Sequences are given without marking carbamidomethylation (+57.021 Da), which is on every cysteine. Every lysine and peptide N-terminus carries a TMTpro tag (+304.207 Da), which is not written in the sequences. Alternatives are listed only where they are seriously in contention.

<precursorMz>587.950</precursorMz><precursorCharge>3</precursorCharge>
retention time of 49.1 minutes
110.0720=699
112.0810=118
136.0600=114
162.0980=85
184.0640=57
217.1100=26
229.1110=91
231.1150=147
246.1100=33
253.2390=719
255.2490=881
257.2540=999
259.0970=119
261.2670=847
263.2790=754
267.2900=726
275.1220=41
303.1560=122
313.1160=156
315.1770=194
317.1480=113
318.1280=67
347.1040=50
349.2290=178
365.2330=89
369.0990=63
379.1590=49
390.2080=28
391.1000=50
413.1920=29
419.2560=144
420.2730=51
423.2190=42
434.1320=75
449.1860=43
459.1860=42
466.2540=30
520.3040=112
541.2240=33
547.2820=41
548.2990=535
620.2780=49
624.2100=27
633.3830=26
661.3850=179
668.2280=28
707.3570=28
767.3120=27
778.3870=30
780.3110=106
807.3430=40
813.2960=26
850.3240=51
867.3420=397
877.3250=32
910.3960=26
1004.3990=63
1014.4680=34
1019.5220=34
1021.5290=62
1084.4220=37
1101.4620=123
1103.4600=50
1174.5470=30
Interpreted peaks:
620.2780 → y5
780.3110 → y6 +C
867.3420 → y7 +S
1004.3990 → y8 +H
1101.4620 → y9 +P
419.2560 → b1 +N
548.2990 → b2 +E
661.3850 → b3 +I
850.3240 → y7-NH3
1084.4220 → y9-NH3
520.3040 → a2
633.3830 → a3
347.1040 → int. CGE
434.1320 → int. SCGE
110.0720 → immonium H
What it could be: {"NEIPHSCGEVCR": 0.99}
Molecular formula: C65[13C]7H117N21[15N]2O24S2
Theoretical neutral mass: 1760.8259 Da
Explained intensity: 26%
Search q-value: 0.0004
Measured neutral mass: 1760.828 Da
Order not fixed by the main ion series: G8-R12

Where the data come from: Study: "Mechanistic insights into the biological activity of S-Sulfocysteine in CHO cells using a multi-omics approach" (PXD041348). Species: Cricetulus griseus. Experimental condition: run type: fraction series; strain: CHO-K1 GS; material: cells; extract: tryptic peptides, high pH reversed-phase fraction; fraction: fraction 1. Proteins were proteolysed with trypsin. For these measurements the instrument was timsTOF Pro.